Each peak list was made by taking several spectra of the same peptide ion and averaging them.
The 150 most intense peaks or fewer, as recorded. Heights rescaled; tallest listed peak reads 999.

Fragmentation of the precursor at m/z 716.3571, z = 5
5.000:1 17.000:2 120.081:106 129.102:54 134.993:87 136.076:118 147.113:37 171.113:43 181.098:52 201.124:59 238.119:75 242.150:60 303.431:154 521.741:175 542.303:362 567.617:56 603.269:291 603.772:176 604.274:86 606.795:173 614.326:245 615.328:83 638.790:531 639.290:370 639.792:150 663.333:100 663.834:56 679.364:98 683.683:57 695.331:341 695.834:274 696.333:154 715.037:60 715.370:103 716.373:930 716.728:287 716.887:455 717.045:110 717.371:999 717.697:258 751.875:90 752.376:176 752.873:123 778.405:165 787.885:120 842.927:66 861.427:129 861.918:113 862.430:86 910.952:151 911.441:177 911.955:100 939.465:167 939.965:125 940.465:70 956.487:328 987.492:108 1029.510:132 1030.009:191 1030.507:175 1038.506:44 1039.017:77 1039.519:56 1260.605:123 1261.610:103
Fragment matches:
- y6, 542.303
- y7, 679.364
- y10²⁺, 521.741
- y11²⁺, 603.269
- y12²⁺, 638.790
- y13²⁺, 695.331
- y14²⁺, 751.875
- y16³⁺, 567.617
- b6, 614.326
- b9, 987.492
- b11, 1260.605
- b13²⁺, 752.376
- b14²⁺, 787.885
- b15²⁺, 861.427
- b16²⁺, 910.952
- b17²⁺, 939.465
- b19²⁺, 1038.506
- y12-CH4SO²⁺, 606.795
- y13-CH4SO²⁺, 663.333
- b19-H2O²⁺, 1029.510
- b19-NH3²⁺, 1030.009
- internal AV, 171.113
- immonium F, 120.081
- immonium Y, 136.076
- y11²⁺ isotope, 603.772
- y11²⁺ 2nd isotope, 604.274
- b6 isotope, 615.328
- y12²⁺ isotope, 639.290
- y12²⁺ 2nd isotope, 639.792
- y13-CH4SO²⁺ isotope, 663.834
- y13²⁺ isotope, 695.834
- y13²⁺ 2nd isotope, 696.333
- b13²⁺ isotope, 752.873
- b15²⁺ isotope, 861.918
- b15²⁺ 2nd isotope, 862.430
- b16²⁺ isotope, 911.441
- b16²⁺ 2nd isotope, 911.955
- b17²⁺ isotope, 939.965
- b17²⁺ 2nd isotope, 940.465
- b19-NH3²⁺ isotope, 1030.507
- b19²⁺ isotope, 1039.017
- b19²⁺ 2nd isotope, 1039.519
- b11 isotope, 1261.610
Sequence: RAVEGTPFEC(cam)LKDAFVGPTLIAYSM(ox)EHPGAAAR, probability 99%
PTMs: carbamidomethylation on C10 and oxidation on M25 | Chemical formula: C158H245N43O48S2 | Calculated mass: 3576.7494 Da | Share of listed intensity explained: 60% | Protein match: Large ribosomal subunit protein uL10 (rplJ, P0A7J3) | Residues: 62-94 | Organism: Escherichia coli

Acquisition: In terms of species, the sample is from Escherichia coli. Fragmentation was done with HCD.